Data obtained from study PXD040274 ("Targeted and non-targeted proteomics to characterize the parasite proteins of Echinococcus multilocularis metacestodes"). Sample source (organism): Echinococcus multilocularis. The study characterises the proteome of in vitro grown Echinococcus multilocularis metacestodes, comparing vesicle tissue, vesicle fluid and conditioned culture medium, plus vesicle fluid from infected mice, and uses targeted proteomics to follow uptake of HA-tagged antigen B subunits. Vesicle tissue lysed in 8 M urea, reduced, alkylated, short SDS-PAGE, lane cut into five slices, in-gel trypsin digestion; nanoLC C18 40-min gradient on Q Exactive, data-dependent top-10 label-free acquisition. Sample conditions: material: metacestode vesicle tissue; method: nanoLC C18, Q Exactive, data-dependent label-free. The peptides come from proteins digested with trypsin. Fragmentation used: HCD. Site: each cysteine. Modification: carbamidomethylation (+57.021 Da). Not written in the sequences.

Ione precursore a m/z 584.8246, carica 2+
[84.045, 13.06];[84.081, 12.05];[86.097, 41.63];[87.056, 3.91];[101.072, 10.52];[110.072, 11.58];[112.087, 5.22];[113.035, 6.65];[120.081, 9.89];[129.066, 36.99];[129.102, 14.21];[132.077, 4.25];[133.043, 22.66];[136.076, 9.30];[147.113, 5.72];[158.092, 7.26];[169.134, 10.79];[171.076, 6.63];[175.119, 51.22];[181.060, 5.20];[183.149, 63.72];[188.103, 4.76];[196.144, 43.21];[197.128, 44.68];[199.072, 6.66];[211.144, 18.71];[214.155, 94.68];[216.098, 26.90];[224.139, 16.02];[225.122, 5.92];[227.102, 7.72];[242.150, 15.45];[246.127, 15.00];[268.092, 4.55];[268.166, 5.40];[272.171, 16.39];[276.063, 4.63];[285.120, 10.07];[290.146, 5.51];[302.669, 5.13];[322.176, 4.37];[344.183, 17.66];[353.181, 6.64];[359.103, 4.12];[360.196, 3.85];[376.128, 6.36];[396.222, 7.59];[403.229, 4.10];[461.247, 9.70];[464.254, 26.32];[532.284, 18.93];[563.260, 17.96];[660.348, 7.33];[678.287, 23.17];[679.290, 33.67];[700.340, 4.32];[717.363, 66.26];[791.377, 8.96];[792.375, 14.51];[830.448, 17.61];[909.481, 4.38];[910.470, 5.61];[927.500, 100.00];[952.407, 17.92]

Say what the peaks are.
175.119: y1 +R; 360.196: y4 +AGG; 461.247: y5 +T; 532.284: y6 +A; 660.348: y7 +Q; 717.363: y8 +G; 830.448: y9 +I; 927.500: y10 +P; 464.254: y10(2+); 242.150: b2 +QI; 158.092: y1-NH3; 700.340: y8-NH3; 910.470: y10-NH3; 224.139: b2-H2O; 225.122: b2-NH3; 322.176: b3-NH3; 101.072: a1; 214.155: a2; 129.066: internal-AG; 183.149: internal-IP-CO; 211.144: internal-IP; 268.166: internal-PIG; 396.222: internal-PIGQ; 84.045: Imm-Q-NH3; 86.097: Imm-L/I; 112.087: Imm-R-NH3

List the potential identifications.
1) QIPIGQATAGGR [near certain]
Another precursor seems to contribute: TNCIDCLDR [z=2] - 216.098: b2; 290.146: y2; 376.128: b3; 403.229: y3; 563.260: y4; 678.287: y5; 791.377: y6